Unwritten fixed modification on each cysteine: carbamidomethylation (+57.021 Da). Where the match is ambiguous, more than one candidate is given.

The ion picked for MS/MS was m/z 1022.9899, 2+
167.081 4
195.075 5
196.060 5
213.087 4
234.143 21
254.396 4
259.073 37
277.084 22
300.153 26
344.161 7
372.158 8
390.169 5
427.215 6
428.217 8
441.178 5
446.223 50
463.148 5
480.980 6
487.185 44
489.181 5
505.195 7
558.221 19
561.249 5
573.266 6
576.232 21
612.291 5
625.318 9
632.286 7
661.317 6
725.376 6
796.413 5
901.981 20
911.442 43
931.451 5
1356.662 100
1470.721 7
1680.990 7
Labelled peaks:
234.14: y2 +SK
446.22: y4 +PD
561.25: y5 +D
632.29: y6 +A
1356.66: y13
277.08: b2 +EM(ox)
390.17: b3 +L
505.20: b4 +D
576.23: b5 +A
428.22: y4-H2O
213.09: b2-CH4SO
259.07: b2-H2O
372.16: b3-H2O
487.19: b4-H2O
558.22: b5-H2O
625.32: b6-CH4SO
300.15: LDA internal
427.22: PSLE internal
Suggested sequence: EM(ox)LDALPSLEGQLADPDSK
Reliability: very strong
Theoretical neutral mass: 2043.9671 Da
Mass error: -0.9 ppm
Intensity explained: 72%
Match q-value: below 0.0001
From protein: Ubiquinol-cytochrome c reductase iron-sulfur subunit (PA4431, Q9HVY4)
Location: 80-98
Organism: Pseudomonas aeruginosa

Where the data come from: Species: Pseudomonas aeruginosa PAO1. Cleavage enzyme: trypsin. The instrument used was Q Exactive.